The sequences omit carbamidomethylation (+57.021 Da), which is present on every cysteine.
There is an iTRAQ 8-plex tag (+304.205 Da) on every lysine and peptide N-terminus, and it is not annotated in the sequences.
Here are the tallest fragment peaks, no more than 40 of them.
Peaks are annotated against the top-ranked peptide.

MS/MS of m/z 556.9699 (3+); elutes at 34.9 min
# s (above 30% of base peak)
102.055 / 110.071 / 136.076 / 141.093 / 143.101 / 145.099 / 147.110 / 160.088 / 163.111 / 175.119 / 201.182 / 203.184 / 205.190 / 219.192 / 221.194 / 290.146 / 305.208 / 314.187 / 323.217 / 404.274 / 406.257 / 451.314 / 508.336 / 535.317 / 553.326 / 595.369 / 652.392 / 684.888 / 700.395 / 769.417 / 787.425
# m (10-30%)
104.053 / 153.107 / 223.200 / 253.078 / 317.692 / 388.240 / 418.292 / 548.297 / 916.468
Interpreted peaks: 102.055 is imm(E), 317.692 is y(4)-H2O++, 406.257 is b(1), 451.314 is y(1), 508.336 is y(2), 535.317 is b(2)-H2O, 553.326 is b(2), 595.369 is y(3), 652.392 is y(4), 700.395 is b(3), 769.417 is b(4)-H2O, 787.425 is b(4), 916.468 is b(5)
Proposed sequence: TFFSETGSGK (prob. 0.99)
PTMs: only the fixed ones
Formula: C61[13C]14H117N17[15N]2O23
Calculated monoisotopic mass: 1667.8980 Da
Mass error: -6.1 ppm
Cleavages seen: 9 of 9
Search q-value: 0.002
Measured neutral mass: 1667.888 Da

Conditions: The sample was taken from Penaeus vannamei. Recorded for this sample: material: hepatopancreas; treatment: white spot syndrome virus infection; time: 12 h post infection. The enzyme used for digestion was trypsin. Acquisition was done on Q Exactive HF.